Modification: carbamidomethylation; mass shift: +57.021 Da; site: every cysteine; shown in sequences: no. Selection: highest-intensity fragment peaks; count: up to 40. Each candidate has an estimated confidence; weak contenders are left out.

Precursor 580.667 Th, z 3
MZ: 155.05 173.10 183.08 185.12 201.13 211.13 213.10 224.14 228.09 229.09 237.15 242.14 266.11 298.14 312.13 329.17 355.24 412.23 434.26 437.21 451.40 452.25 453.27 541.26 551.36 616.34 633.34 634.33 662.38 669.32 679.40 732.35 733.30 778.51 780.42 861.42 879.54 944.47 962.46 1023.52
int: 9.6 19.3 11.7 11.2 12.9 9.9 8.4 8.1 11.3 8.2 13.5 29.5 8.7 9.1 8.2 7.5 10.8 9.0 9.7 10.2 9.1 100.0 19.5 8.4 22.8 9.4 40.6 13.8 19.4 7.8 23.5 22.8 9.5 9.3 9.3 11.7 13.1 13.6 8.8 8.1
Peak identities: 155.05 is y1; 242.14 is y2; 355.24 is y3; 452.25 is y4; 551.36 is y5; 679.40 is y6; 778.51 is y7; 879.54 is y8; 266.11 is b2; 437.21 is b4; 633.34 is b6; 732.35 is b7; 861.42 is b8; 962.46 is b9; 224.14 is y2-18; 434.26 is y4-18; 662.38 is y6-17; 616.34 is b6-17; 944.47 is b9-18; 453.27 is y4 M+1; 634.33 is b6 M+1; 733.30 is b7 M+1
Rank 1: K(+8.01)ENGPVVETVQVPLSK(+8.01) (99%)
Modified residues: a heavy SILAC label on K1 and a heavy SILAC label on K16 | Molecular formula: C64[13C]12H130N16[15N]4O25 | Theoretical neutral mass: 1738.9800 Da | Intensity explained: 70% | Protein: Polyribonucleotide nucleotidyltransferase 1, mitochondrial (PNPT1, Q8TCS8) | Organism: Homo sapiens | Measured neutral mass: 1738.979 Da | Residues the ladder does not order: K1-E2, N3-G4, P5-V6

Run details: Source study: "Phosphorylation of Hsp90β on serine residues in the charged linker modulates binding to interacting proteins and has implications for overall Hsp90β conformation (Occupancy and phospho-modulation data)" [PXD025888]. The sample was obtained from Homo sapiens. Instrument: Orbitrap Fusion. Fragments were measured at unit resolution, so match them within 0.5 m/z.